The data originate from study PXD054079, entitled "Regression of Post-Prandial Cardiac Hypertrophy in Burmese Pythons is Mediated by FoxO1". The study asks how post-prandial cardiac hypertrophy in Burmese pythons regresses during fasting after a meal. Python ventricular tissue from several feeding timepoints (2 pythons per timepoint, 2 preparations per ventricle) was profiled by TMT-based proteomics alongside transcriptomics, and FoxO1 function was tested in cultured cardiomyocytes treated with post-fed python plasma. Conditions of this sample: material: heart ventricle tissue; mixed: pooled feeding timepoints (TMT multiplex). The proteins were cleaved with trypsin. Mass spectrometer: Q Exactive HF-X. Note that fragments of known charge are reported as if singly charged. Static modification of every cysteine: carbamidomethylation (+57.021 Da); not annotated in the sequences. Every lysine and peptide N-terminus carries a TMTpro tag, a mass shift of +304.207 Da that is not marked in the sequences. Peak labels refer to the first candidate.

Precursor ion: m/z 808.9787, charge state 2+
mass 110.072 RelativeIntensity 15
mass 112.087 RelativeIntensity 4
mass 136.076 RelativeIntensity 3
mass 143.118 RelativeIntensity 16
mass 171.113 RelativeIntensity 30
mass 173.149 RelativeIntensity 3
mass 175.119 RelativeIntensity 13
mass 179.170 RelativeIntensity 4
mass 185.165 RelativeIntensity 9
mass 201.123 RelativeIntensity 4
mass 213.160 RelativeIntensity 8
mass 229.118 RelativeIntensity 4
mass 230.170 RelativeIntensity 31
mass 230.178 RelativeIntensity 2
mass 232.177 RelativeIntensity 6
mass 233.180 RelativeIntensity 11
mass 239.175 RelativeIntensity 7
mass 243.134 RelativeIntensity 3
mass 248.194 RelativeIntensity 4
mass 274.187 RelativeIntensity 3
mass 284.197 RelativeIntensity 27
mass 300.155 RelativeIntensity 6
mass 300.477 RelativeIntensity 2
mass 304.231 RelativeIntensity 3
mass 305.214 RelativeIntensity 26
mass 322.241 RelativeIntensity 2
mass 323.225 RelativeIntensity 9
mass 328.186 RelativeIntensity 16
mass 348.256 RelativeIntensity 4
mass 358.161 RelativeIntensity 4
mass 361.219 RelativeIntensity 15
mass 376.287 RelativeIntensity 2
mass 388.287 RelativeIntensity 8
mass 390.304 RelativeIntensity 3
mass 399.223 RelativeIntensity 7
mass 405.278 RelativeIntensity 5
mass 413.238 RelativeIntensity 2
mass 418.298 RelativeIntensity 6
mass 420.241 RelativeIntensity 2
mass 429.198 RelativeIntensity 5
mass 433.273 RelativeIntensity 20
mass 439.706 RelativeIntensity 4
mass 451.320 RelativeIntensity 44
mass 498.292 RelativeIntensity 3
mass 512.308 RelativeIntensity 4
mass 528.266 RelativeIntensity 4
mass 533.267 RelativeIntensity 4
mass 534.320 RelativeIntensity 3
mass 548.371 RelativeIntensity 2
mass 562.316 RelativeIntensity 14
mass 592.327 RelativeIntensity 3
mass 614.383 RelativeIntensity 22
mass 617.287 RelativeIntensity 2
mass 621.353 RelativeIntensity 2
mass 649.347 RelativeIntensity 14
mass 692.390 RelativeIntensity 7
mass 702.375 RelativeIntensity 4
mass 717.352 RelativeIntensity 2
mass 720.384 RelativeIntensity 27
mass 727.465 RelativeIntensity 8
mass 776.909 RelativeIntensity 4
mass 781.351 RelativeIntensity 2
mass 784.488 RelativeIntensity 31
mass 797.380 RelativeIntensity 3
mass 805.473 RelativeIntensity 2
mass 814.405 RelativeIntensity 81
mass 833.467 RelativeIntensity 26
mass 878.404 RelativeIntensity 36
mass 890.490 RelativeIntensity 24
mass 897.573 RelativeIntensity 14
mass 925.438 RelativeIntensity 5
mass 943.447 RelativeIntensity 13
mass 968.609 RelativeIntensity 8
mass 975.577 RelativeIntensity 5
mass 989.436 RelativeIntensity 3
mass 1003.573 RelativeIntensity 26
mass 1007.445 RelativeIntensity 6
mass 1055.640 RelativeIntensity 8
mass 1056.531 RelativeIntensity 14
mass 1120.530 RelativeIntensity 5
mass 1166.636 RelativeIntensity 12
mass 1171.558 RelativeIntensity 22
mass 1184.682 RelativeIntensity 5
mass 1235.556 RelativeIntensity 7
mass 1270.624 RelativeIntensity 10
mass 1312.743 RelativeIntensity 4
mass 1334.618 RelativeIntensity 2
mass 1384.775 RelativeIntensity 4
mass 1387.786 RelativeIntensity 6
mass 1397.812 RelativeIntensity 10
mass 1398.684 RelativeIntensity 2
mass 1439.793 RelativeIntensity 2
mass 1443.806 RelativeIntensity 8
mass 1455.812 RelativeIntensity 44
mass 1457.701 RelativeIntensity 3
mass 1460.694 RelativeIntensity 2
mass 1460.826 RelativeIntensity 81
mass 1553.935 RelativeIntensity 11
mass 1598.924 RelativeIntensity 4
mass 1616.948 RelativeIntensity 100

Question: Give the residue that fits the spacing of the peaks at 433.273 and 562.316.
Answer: With a residue mass of 129.043, glutamate (E) matches the gap of 129.043.

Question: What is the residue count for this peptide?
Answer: Residues: 9.

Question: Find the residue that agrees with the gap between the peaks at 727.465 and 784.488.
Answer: gap=57.023; residue=glycine (G); residue mass=57.021

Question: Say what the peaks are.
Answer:
136.076  imm Y
284.197  internal-LGL
305.214  intact tag
405.278  a_1
433.273  b_1
451.320  y_1
534.320  a_2
562.316  b_2
614.383  y_2
621.353  a_3
649.347  b_3
692.390  a_4
702.375  b_4-H2O
720.384  b_4
727.465  y_3
784.488  y_4
805.473  a_5
833.467  b_5
890.490  b_6
897.573  y_5
968.609  y_6
975.577  a_7
1003.573  b_7
1055.640  y_7
1166.636  b_8
1184.682  y_8
1616.948  precursor

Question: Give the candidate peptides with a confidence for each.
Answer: QESALGLYK
Match confidence: 99%

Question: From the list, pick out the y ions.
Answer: y1, y2, y3, y4, y5, y6, y7 and y8.

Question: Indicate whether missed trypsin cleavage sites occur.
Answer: No missed sites.

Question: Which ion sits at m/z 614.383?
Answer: The peak at m/z 614.383 comes from y_2, that is, the last 2 residues (YK), charge 1+.